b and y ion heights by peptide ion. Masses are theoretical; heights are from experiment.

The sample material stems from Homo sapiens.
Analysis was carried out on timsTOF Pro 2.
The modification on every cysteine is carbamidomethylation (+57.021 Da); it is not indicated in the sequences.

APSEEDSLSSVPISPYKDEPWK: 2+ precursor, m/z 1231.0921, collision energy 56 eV
430.245 999 y3
559.287 463 y4
629.241 876 b6
716.273 789 b7
829.357 174 b8
1003.421 463 b10
1062.526 796 y8
1102.490 485 b11
1149.557 72 y9
1262.642 442 y10
1359.694 181 y11

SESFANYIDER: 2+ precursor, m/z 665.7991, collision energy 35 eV
304.114 747 b3
304.162 806 y2
419.188 680 y3
522.219 747 b5
695.336 621 y5
809.379 688 y6
880.416 999 y7
1027.484 747 y8
1114.516 571 y9

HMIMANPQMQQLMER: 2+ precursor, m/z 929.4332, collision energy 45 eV
269.107 958 b2
304.162 628 y2
382.191 660 b3
435.202 339 y3
513.231 302 b4
548.286 742 y4
584.268 628 b5
676.345 472 y5
698.311 816 b6
795.364 458 b7
804.403 614 y6
923.423 449 b8
935.444 325 y7
1063.502 312 y8
1160.555 637 y9
1274.598 229 y10
1310.580 197 b11
1345.635 293 y11
1476.676 999 y12
1589.760 307 y13

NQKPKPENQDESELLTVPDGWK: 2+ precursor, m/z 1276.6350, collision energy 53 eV
371.204 376 b3
390.214 302 y3
505.241 396 y4
596.352 760 b5
602.293 999 y5
701.362 396 y6
802.409 137 y7
1028.578 317 y9
1179.575 392 b10
1373.695 294 y12

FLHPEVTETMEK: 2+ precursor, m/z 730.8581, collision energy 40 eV
261.160 287 b2
276.155 320 y2
398.219 999 b3
407.196 415 y3
508.244 309 y4
624.314 353 b5
723.382 206 b6
738.334 551 y6
824.430 195 b7
837.402 217 y7
953.473 613 b8
966.445 253 y8
1054.520 158 b9
1063.498 327 y9
1200.557 404 y10

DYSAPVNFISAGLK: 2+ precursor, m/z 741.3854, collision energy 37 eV
317.218 410 y3
366.130 500 b3
388.255 470 y4
475.287 559 y5
534.219 515 b5
588.372 589 y6
735.440 475 y7
747.331 519 b7
849.483 375 y8
894.399 320 b8
948.551 524 y9
1045.604 999 y10
1094.515 485 b10
1116.641 330 y11
1203.673 265 y12

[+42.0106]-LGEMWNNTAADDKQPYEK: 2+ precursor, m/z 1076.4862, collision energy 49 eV
439.219 612 y3
536.271 972 y4
659.286 877 b5
664.330 999 y5
792.425 469 y6
907.452 550 y7
988.419 625 b8
1022.479 720 y8
1059.456 401 b9
1093.516 306 y9
1130.494 571 b10
1164.553 707 y10
1245.521 421 b11
1265.601 849 y11
1360.547 510 b12
1379.644 469 y12

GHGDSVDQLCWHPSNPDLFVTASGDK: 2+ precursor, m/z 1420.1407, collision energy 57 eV
406.193 999 y4
477.230 472 y5
553.237 736 b6
1069.437 325 b10
1149.579 729 y11
1392.575 595 b12